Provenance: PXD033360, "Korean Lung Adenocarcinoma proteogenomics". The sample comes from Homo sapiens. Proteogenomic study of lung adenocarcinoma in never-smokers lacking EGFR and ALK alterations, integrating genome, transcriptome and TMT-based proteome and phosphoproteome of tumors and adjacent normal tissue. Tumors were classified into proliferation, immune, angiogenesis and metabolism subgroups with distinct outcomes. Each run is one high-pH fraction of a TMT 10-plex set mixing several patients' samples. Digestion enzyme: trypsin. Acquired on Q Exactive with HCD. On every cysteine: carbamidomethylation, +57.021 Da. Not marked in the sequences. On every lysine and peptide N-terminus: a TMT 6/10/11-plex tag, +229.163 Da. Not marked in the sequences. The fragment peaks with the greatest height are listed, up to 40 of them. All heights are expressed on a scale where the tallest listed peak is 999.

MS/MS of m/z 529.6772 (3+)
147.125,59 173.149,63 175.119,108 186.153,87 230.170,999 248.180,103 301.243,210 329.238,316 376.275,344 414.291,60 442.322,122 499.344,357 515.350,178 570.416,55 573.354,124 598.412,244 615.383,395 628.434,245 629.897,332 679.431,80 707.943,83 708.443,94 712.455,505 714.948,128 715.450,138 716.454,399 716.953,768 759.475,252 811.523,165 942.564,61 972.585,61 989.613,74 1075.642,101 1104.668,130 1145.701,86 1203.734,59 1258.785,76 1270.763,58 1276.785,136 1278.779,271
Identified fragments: y1 at 376.28, y6 at 989.61, y8 at 1145.70, y8(2+) at 573.35, y9 at 1258.79, y9(2+) at 629.90, b1 at 329.24, b2 at 442.32, b3 at 499.34, b4 at 598.41, b5 at 712.46, b6 at 811.52, b7 at 942.56, y2-NH3 at 515.35, y3-NH3 at 628.43, y4-NH3 at 759.48, y6-NH3 at 972.59, a1 at 301.24, a4 at 570.42, intact tag at 230.17
Likeliest peptide: VLGVNVMLRK
Confidence in the match: 0.99
Monoisotopic mass: 1586.0107 Da
Mass error: -0.6 ppm
Matched intensity: 59%
Bond coverage: 8 of 9
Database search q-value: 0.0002
From protein: Cellular retinoic acid-binding protein 2 (CRABP2, P29373)
Location: 22-31
Organism: Homo sapiens
Measured neutral mass: 1586.010 Da
Residues the ladder does not order: L8-R9